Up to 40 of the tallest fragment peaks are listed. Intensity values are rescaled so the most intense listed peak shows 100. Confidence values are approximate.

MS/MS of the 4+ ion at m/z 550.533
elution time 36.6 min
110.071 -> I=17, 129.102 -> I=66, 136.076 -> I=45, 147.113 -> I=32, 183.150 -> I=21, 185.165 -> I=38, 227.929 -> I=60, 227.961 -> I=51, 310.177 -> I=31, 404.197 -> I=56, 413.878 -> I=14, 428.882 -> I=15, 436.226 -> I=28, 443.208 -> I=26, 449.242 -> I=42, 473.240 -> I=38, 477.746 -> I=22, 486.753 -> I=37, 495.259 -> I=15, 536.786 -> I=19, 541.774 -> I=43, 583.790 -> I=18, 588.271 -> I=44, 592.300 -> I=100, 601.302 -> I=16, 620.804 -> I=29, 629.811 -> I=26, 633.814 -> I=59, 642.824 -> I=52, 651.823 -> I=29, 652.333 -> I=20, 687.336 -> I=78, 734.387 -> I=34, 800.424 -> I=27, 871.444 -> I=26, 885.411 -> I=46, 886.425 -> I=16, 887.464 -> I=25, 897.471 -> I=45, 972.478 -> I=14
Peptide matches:
* TRLEAYHTQTTPLVDYYK - 99%
Mods: none
Theoretical neutral mass: 2198.1008 Da
Intensity explained: 60%
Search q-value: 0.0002
Protein: Adenylate kinase 2, mitochondrial (AK2, G5B5K5)
Protein positions: 185-202
Taxon: Heterocephalus glaber
Neutral mass: 2198.103 Da
Residues the ladder does not order: T1-Y6, Q9-T10
Identified fragments: 110.071 = Imm-H; 129.102 = y1-H2O; 136.076 = Imm-Y; 147.113 = y1; 310.177 = y2; 436.226 = b7²⁺; 449.242 = y7²⁺; 473.240 = y3; 477.746 = b8-H2O²⁺; 486.753 = b8²⁺; 541.774 = b9-H2O²⁺; 588.271 = y4; 592.300 = b10-H2O²⁺; 601.302 = b10²⁺; 642.824 = b11-H2O²⁺; 651.823 = b11²⁺; 687.336 = y5; 734.387 = b6; 800.424 = y6; 871.444 = b7; 897.471 = y7

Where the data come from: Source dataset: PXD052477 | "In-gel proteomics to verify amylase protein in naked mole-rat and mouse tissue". The study covers Mus musculus and Heterocephalus glaber. The proteins had been digested by trypsin. Spectra from Orbitrap Exploris 480, fragmentation method HCD.